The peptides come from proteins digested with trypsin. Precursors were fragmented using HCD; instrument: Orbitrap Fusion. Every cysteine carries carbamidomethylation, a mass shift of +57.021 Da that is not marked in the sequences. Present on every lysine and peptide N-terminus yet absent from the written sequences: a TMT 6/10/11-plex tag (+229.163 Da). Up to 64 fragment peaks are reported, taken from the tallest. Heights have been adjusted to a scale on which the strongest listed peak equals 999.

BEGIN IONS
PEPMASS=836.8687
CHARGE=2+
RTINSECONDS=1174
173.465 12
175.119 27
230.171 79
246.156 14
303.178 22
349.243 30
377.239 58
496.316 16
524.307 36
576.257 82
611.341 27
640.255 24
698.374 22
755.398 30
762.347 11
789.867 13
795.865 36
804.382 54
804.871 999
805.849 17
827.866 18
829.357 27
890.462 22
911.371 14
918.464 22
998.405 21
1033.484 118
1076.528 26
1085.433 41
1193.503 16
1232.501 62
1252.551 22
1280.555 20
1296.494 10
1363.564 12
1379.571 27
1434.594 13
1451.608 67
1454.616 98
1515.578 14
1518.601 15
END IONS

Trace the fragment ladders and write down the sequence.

The precursor at m/z 836.8687 with charge 2+ has a neutral mass of 1671.723 Da.

Series: y; read from: C-terminus; start: water plus a proton (19.018):
y1 175.119: +156.101 = R
y2 246.156: +71.037 = A
y ion 640.255: +394.099 = a gap, left open
y ion 1296.494: +656.239 = a gap, left open
Between the last y ion and the whole peptide (MH+): 376.24 = F with the terminal +229.16

From a start of one proton (1.007), the b ions read from the N-terminal end:
b1 377.239: +376.232 = F with the terminal +229.16
b2 524.307: +147.068 = F
b3 611.341: +87.034 = S
b4 698.374: +87.033 = S
b5 755.398: +57.024 = G
b6 918.464: +163.066 = Y
b7 1033.484: +115.020 = D
b8 1193.503: +160.019 = C(+57.02)
b9 1280.555: +87.052 = S
Last b -> MH+ - H2O (whole peptide): 374.16 = a gap, left open

b 1280.555 plus y 246.156 differs from the neutral mass plus two protons by 147.03 = M(+15.99)

The peptide matched here is FFSSGYDCSM[Oxidation]AR; its mass is calculated as 1671.722 Da.

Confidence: firm, 99%
Fragment matches:
ion	m/z
y1	175.12
whole tag	230.17
y2	246.16
a1	349.24
b1	377.24
a2	496.32
b2	524.31
y5-CH4SO	576.26
b3	611.34
y5	640.26
b4	698.37
b5	755.40
prec-CH4SO²⁺	804.87
prec-H2O²⁺	827.87
a6	890.46
y8-CH4SO	911.37
b6	918.46
y9-CH4SO	998.41
b7	1033.48
y10-CH4SO	1085.43
b8	1193.50
y11-CH4SO	1232.50
a9	1252.55
b9	1280.56
y11	1296.49